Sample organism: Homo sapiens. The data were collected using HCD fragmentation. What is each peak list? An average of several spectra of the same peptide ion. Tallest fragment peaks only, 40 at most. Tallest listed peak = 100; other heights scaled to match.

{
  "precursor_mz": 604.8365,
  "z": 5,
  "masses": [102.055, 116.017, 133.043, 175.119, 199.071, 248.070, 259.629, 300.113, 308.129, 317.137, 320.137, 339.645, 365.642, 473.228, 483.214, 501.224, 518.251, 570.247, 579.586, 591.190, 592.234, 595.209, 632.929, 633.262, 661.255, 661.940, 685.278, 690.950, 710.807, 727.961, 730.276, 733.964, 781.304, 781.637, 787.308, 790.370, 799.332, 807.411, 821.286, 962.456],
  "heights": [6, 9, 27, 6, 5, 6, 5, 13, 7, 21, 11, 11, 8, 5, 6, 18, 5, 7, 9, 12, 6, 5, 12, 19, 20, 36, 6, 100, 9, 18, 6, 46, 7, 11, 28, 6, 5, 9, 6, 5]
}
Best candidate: C(+57.02)RPSC(+57.02)C(+57.02)ESSC(+57.02)C(+57.02)RPC(+57.02)C(+57.02)C(+57.02)VRPVC(+57.02)GR
Chance of being right: 90%
Runners-up: none
Calculated mass: 3019.1461 Da; Intensity explained: 71%; Bond coverage: 10 of 22; From protein: Keratin-associated protein 4-9 (KRTAP4-9, Q9BYQ8); Residues the ladder does not order: C1-R2, P3-S4, C11-R12, P13-G22
Fragment assignments: immonium E (102.055), a1 (133.043), y1 (175.119), internal SC(+57.02) (248.070), b2-NH3 (300.113), b2 (317.137), y4-H2O (473.228), b4-H2O (483.214), b4 (501.224), y13(3+) (579.586), y14(3+) (632.929), a5 (633.262), b5 (661.255), y15(3+) (661.940), y16(3+) (690.950), y11(2+) (710.807), y17(3+) (733.964), y18(3+) (787.308), b6 (821.286)